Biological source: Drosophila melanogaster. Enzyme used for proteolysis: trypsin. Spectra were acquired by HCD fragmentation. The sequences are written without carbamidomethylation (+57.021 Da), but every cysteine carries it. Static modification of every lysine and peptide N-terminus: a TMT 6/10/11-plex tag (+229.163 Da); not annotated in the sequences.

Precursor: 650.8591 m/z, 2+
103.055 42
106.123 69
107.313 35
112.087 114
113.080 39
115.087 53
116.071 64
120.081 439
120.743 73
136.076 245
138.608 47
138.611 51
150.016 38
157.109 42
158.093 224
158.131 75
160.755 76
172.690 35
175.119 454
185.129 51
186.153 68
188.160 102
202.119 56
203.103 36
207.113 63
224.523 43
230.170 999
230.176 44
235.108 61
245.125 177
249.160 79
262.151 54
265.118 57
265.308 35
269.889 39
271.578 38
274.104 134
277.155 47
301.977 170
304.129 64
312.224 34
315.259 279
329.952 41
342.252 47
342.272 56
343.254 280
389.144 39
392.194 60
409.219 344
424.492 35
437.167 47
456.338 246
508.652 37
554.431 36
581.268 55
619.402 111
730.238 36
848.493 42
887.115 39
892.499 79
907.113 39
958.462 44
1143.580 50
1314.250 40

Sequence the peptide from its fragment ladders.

The precursor has m/z 650.8591 and charge 2+, which gives a neutral mass of 1299.704 Da.

y series, C-terminal residue first, counted from water plus a proton (19.018):
y1 175.119: +156.101 = R
y2 262.151: +87.032 = S
y3 409.219: +147.068 = F
y5 581.268: +172.049 = a mass that would fit D + G
y? 958.462: +377.194 = an open gap
Intact peptide (MH+) less the final y ion: 342.25 = L/I with the terminal +229.16

b series from the N-terminal end, starting value H+ (1.007):
b1 343.254: +342.247 = L/I with the terminal +229.16
b2 456.338: +113.084 = L/I
b3 619.402: +163.064 = Y
b? 892.499: +273.097 = a mass that would fit C(+57.02) + L/I, or S + W
Interval from the last b ion to the full peptide (MH+ less H2O): 390.20 = an open gap

Given the precursor mass, the b ion at 619.402 and the y ion at 581.268 break bonds that are 101.05 apart: T

The steps fix LLYT(172.049 Da)FSR, where a mass stands for residues that they leave open. Mass does not tell L from I, so L stands for either.

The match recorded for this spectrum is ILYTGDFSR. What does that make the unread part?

Gap 172.049 -> GD (172.048)
Peptide mass: 1299.703 Da (calculated).

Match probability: 99%
Peak assignments:
| m/z | ion |
|---|---|
| 112.087 | immonium R-NH3 |
| 120.081 | immonium F |
| 136.076 | immonium Y |
| 157.109 | y1-H2O |
| 158.093 | y1-NH3 |
| 175.119 | y1 |
| 207.113 | int. FS-CO |
| 230.170 | intact tag |
| 235.108 | int. FS |
| 245.125 | y2-NH3 |
| 249.160 | int. LY-CO |
| 262.151 | y2 |
| 265.118 | int. YT |
| 274.104 | int. TGD |
| 277.155 | int. LY |
| 315.259 | a1 |
| 343.254 | b1 |
| 392.194 | y3-NH3 |
| 409.219 | y3 |
| 437.167 | int. YTGD |
| 456.338 | b2 |
| 581.268 | y5 |
| 619.402 | b3 |
| 892.499 | b6 |
| 958.462 | y8 |